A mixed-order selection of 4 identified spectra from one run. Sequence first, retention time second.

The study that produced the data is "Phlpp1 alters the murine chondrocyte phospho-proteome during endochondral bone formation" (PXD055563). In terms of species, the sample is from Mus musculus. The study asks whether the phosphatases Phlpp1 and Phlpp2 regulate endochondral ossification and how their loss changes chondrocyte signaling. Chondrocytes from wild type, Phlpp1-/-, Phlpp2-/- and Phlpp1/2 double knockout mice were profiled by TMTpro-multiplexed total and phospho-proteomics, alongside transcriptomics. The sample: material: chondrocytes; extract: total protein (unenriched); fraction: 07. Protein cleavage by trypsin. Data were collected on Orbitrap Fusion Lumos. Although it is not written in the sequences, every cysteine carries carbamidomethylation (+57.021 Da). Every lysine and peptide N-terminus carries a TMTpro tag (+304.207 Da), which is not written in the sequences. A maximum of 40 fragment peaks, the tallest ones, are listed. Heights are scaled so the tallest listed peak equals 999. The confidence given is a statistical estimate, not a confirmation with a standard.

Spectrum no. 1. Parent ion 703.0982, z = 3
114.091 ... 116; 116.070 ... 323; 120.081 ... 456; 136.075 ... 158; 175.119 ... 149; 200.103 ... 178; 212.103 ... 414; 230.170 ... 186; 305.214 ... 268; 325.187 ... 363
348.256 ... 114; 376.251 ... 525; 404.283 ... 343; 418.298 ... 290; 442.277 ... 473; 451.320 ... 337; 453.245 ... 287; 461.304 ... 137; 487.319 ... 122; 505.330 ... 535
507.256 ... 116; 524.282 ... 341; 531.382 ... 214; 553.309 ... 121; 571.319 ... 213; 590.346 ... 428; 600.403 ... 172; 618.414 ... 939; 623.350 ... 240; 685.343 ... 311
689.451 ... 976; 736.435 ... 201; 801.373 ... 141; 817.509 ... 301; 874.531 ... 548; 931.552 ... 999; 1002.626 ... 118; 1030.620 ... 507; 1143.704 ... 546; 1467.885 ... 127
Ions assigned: [(116.070, "y1"), (200.103, "int AQ"), (212.103, "int PN"), (305.214, "whole tag"), (325.187, "int LPN"), (404.283, "b1"), (453.245, "int PNIQ"), (487.319, "b2-H2O"), (505.330, "b2"), (524.282, "int PNIQA"), (600.403, "b3-H2O"), (618.414, "b3"), (623.350, "int PNIQAV"), (689.451, "b4"), (817.509, "b5"), (874.531, "b6"), (931.552, "b7"), (1002.626, "a8"), (1030.620, "b8"), (1143.704, "b9"), (1467.885, "b12")]
Top hit: VTIAQGGVLPNIQAVLLP (almost certain)
Recorded at 131.4 min

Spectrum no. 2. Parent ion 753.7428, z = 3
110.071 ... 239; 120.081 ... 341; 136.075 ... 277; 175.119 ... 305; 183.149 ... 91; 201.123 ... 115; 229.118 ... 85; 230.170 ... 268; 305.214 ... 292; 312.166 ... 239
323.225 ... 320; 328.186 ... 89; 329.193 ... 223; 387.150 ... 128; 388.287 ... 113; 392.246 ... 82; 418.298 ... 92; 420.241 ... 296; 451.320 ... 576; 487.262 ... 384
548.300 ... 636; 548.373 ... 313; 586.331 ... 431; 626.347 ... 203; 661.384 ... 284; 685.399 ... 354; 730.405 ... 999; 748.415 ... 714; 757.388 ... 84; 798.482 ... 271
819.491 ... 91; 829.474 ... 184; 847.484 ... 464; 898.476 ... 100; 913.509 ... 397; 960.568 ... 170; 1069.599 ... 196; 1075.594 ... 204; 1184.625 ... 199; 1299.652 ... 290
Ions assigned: [(175.119, "y1"), (201.123, "int LS"), (229.118, "int LD"), (305.214, "whole tag"), (312.166, "y3-NH3"), (328.186, "int VLD"), (329.193, "y3"), (387.150, "int DN(deam)GV"), (392.246, "a1"), (420.241, "b1"), (487.262, "y5"), (548.300, "b2"), (586.331, "y6"), (661.384, "b3"), (685.399, "y7"), (730.405, "b4-H2O"), (748.415, "b4"), (798.482, "y8"), (819.491, "a5"), (829.474, "b5-H2O"), (847.484, "b5"), (913.509, "y9"), (960.568, "b6"), (1069.599, "y11"), (1075.594, "b7"), (1184.625, "y12"), (1299.652, "y13")]
Top hit: DQLSVLDN(deam)GVDIVVGTPGR (almost certain)
Recorded at 105.8 min

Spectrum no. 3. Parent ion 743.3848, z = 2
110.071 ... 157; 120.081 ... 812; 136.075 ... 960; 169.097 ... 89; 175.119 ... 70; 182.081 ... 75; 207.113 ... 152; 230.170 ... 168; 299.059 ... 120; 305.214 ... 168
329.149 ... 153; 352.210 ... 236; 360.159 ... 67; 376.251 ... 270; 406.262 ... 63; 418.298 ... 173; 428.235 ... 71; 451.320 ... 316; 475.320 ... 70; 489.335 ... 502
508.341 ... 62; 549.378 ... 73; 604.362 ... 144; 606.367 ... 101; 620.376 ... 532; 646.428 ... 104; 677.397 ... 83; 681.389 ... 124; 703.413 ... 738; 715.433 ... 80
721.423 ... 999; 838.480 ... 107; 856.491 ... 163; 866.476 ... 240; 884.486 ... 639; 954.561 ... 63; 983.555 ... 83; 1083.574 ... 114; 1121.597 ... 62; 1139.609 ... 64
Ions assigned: [(120.081, "imm(F)"), (136.075, "imm(Y)"), (182.081, "y1"), (305.214, "whole tag"), (329.149, "y2"), (376.251, "b1"), (489.335, "b2"), (620.376, "b3"), (703.413, "b4-H2O"), (721.423, "b4"), (856.491, "a5"), (866.476, "b5-H2O"), (884.486, "b5"), (983.555, "b6"), (1139.609, "b8-H2O")]
Top hit: AIMTYVSSFY (almost certain)
Recorded at 120.5 min

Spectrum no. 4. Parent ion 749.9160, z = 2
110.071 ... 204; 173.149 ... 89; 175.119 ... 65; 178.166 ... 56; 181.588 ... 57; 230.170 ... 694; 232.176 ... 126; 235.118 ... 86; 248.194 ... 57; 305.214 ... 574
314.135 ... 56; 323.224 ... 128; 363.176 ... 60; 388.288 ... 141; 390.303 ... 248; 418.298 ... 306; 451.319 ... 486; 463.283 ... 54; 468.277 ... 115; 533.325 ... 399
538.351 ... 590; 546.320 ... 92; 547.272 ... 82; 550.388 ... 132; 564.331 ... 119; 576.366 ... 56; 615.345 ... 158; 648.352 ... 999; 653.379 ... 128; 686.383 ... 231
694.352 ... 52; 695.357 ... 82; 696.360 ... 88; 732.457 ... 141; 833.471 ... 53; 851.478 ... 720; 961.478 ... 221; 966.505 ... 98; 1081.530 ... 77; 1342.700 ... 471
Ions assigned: [(305.214, "whole tag"), (314.135, "int DPT"), (390.303, "a1"), (418.298, "b1"), (451.319, "y1"), (533.325, "b2"), (538.351, "y2"), (648.352, "b3"), (653.379, "y3"), (833.471, "y5-H2O"), (851.478, "y5"), (961.478, "b6"), (966.505, "y6"), (1081.530, "y7")]
Top hit: IDDPTDSK (almost certain)
Recorded at 53.3 min